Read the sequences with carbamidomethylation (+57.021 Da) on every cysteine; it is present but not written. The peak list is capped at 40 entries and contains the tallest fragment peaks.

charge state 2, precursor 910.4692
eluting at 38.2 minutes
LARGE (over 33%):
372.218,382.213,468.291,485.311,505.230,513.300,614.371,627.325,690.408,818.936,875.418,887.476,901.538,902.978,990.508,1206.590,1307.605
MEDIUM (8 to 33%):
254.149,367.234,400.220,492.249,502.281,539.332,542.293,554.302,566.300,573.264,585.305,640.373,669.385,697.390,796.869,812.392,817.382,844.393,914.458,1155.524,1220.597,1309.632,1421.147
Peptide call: GQTIITTDGTTLLGADDK
P(correct): 90%
Modified residues: none | Chemical formula: C76H130N20O31 | Mass error: +1.5 ppm | Bond coverage: 5 of 17 | From protein: Peptidase T (pepT, A0A1M5PV13) | Location: 126-143 | Residues the ladder does not order: G1-I4, T7-D8, G9-L13, G14-K18
Fragment ions:
505.230 y5+
513.300 b5+
990.508 y10+
382.213 b4-H2O+
1206.590 y12+
485.311 a5+
400.220 b4+
697.390 b7-H2O+

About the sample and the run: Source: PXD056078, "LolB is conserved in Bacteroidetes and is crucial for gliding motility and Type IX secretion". The sample analysed here came from Flavobacterium johnsoniae. Protease for the digest: trypsin. Data acquired on timsTOF Pro.